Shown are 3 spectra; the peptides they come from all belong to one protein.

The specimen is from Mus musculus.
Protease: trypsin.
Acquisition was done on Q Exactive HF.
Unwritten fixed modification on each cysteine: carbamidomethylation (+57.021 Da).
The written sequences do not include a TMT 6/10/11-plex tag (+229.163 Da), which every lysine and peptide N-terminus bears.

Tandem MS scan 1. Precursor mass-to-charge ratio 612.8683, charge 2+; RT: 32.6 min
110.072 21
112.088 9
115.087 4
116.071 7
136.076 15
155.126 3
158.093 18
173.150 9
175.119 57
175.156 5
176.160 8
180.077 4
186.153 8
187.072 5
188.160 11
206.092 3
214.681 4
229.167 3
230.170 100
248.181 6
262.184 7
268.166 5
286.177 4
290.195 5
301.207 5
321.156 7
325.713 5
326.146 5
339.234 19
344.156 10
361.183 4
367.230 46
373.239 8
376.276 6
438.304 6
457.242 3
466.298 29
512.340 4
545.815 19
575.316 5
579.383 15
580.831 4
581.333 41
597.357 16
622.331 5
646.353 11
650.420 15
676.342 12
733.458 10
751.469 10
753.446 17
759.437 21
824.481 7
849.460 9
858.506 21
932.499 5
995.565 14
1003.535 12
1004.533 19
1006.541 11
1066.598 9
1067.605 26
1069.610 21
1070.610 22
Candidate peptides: {"HVLATLGER": 0.99}
Peak identities:
m/z 230.170: intact tag
m/z 175.119: y1
m/z 367.230: b1
m/z 466.298: b2
m/z 759.437: y7
m/z 858.506: y8
m/z 110.072: Imm-H
m/z 339.234: a1
m/z 158.093: y1-17
m/z 579.383: b3
m/z 650.420: b4
m/z 646.353: y6
m/z 344.156: y3-17
m/z 733.458: b5-18
m/z 751.469: b5
m/z 112.088: Imm-R-17
m/z 438.304: a2
m/z 325.713: b4^2
m/z 268.166: int(LAT-18)
m/z 575.316: y5
m/z 286.177: int(LAT)
m/z 361.183: y3
m/z 457.242: y4-17

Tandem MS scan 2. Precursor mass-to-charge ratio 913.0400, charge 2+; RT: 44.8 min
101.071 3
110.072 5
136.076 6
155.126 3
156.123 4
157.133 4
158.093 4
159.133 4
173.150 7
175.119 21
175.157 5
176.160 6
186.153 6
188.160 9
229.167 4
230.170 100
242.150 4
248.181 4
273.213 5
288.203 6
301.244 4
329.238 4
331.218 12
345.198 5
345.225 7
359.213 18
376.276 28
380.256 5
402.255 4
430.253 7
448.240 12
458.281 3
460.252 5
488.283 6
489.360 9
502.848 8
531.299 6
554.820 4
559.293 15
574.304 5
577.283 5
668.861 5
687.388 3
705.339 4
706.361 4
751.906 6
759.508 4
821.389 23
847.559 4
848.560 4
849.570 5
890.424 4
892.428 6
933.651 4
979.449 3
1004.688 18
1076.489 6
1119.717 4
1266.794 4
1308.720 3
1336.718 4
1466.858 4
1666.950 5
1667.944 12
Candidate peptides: {"EAEFDASKIK": 0.99}
Peak identities:
m/z 230.170: intact tag
m/z 376.276: y1
m/z 821.389: b5
m/z 359.213: b1
m/z 1004.688: y5
m/z 559.293: b3
m/z 331.218: a1
m/z 489.360: y2
m/z 502.848: y5^2
m/z 430.253: b2
m/z 531.299: a3
m/z 892.428: b6
m/z 668.861: b8^2
m/z 402.255: a2
m/z 706.361: b4
m/z 1336.718: b8
m/z 1466.858: y9
m/z 1266.794: y7
m/z 1119.717: y6
m/z 933.651: y4
m/z 979.449: b7
m/z 1308.720: a8

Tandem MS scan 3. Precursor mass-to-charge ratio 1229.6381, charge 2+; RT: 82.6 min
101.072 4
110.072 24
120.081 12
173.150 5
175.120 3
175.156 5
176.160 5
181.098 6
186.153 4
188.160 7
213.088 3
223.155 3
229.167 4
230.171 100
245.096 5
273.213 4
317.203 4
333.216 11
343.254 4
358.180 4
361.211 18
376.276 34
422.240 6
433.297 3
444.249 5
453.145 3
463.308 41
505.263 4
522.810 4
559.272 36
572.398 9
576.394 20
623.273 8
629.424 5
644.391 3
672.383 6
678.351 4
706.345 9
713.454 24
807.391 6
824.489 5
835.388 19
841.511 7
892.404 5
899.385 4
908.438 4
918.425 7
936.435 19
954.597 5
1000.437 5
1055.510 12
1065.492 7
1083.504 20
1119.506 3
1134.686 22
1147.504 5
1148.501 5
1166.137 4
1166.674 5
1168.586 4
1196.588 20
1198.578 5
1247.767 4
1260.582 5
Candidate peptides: {"MM[+15.9949]DFETFLPM[+15.9949]LQHISK": 0.95}
Peak identities:
m/z 230.171: intact tag
m/z 463.308: y2
m/z 559.272: b3-64
m/z 376.276: y1
m/z 110.072: Imm-H
m/z 713.454: y4
m/z 1134.686: y8-64
m/z 576.394: y3
m/z 1083.504: b7-64
m/z 1196.588: b8-64
m/z 835.388: b5-64
m/z 936.435: b6-64
m/z 361.211: b1
m/z 120.081: Imm-F
m/z 333.216: a1
m/z 706.345: b4-64
m/z 623.273: b3
m/z 841.511: y5
m/z 444.249: b2-64
m/z 824.489: y5-17
m/z 954.597: y6
m/z 1260.582: b8
m/z 1000.437: b6
m/z 1148.501: b7 isotope
m/z 1147.504: b7
m/z 1247.767: y9-64
m/z 101.072: Imm-Q
m/z 358.180: int(LPM[+15.9949])
m/z 899.385: b5
m/z 1119.506: a7

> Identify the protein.
Myosin light chain 3 (Myl3, P09542).

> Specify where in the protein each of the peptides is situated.
EAEFDASKIK (43-52), MMDFETFLPMLQHISK (117-132), HVLATLGER (164-172).

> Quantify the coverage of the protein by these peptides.
35 of 204 residues; coverage 17%.